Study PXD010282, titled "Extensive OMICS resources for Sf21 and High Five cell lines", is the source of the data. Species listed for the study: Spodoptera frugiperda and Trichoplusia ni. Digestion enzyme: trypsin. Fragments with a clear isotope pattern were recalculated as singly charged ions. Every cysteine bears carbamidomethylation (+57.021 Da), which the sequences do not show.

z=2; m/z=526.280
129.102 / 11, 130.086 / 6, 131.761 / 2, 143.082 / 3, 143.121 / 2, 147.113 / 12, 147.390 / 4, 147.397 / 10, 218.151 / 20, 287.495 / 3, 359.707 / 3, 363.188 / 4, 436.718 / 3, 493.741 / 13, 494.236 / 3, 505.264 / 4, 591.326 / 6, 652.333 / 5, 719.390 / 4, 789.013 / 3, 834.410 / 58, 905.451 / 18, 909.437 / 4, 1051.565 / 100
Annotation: 129.10 -> y1-H2O; 130.09 -> y1-NH3; 147.11 -> y1; 218.15 -> y2; 591.33 -> b5; 719.39 -> b6; 834.41 -> b7; 905.45 -> b8
Best hit: RLSSFQDAK
Confidence: confident, 98%
Mods: none
Cleavages seen: 4 of 8
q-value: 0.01
Protein: Uncharacterized protein LOC113508290 isoform X1 (LOC113508290, A0A7E5X1J2)
Protein positions: 242-250
Measured neutral mass: 1050.545 Da
Stretches of unproven order: R1-F5